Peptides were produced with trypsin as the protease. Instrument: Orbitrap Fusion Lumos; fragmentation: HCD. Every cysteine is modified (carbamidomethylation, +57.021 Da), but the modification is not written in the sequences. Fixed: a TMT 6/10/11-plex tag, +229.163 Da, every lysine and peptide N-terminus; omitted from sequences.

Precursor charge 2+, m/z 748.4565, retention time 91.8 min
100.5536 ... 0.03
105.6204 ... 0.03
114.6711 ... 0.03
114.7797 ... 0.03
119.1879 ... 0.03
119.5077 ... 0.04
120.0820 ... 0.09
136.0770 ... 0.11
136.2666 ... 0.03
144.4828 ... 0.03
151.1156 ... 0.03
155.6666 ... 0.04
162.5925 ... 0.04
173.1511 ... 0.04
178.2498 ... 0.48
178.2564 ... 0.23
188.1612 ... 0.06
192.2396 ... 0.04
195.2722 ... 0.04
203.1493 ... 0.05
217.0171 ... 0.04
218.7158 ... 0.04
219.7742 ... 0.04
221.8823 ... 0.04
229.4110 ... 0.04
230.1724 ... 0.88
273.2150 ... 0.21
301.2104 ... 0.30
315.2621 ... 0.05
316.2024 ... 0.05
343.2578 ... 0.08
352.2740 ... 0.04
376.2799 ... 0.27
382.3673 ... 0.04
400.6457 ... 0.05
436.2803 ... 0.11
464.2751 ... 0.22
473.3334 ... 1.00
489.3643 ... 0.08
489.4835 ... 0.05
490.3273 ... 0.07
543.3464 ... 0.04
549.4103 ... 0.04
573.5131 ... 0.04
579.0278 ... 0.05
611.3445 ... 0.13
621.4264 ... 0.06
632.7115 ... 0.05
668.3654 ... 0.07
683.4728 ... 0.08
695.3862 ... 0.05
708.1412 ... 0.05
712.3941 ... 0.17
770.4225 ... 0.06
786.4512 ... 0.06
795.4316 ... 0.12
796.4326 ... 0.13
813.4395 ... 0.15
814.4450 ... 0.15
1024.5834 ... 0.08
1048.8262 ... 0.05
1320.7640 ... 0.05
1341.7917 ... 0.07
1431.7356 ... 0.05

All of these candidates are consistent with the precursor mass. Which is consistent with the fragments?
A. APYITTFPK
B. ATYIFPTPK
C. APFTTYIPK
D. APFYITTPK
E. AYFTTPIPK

E. b and y ions with a match: 3 for A, 3 for B, 3 for C, 3 for D and 8 for E.

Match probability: 0.99
Fragment ions: 376.2799 y1, 473.3334 y2, 683.4728 y4, 301.2104 b1, 464.2751 b2, 611.3445 b3, 712.3941 b4, 813.4395 b5, 795.4316 b5-H2O, 273.2150 a1, 436.2803 a2, 120.0820 F immonium, 136.0770 Y immonium, 230.1724 cleaved tag, 814.4450 b5+i